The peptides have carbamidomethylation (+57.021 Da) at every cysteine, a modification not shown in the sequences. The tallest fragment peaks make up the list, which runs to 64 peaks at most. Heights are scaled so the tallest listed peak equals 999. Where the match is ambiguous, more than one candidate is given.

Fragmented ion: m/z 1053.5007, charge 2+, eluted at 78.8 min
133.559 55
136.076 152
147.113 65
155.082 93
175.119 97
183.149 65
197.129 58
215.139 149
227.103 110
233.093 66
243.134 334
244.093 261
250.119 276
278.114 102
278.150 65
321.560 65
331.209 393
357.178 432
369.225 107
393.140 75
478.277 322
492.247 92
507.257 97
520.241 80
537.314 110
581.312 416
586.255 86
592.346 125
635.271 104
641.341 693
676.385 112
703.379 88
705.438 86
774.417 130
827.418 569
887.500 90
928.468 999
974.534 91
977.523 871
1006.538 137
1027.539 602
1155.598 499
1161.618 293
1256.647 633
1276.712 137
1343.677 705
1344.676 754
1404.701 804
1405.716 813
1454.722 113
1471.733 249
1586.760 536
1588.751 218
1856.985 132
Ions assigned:
m/z 136.076: imm. Y
m/z 175.119: y1
m/z 215.139: a2
m/z 243.134: b2
m/z 244.093: int EN
m/z 250.119: int NY-CO
m/z 278.114: int NY
m/z 331.209: y3
m/z 357.178: b3
m/z 393.140: int NYD
m/z 478.277: y4
m/z 492.247: a4
m/z 520.241: b4
m/z 635.271: b5
m/z 641.341: y5
m/z 827.418: y6
m/z 928.468: y7
m/z 1027.539: y8
m/z 1155.598: y9
m/z 1256.647: y10
m/z 1343.677: y11
m/z 1344.676: y11+i
m/z 1471.733: y12
m/z 1586.760: y13
Shortlist: {"IENYDQSTQVTWYFGVR": 0.99}
Modified residues: none
Elemental formula: C96H136N24O30
Theoretical neutral mass: 2104.9854 Da
Cleavages seen: 14 of 16
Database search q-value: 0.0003

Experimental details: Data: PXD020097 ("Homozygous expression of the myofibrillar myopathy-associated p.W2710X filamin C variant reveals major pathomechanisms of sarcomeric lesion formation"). This sample is of Mus musculus origin. Conditions of this sample: material: soleus muscle fiber sarcoplasm, laser-microdissected; extract: tryptic digest. The peptides come from proteins digested with trypsin. Acquisition instrument: Q Exactive.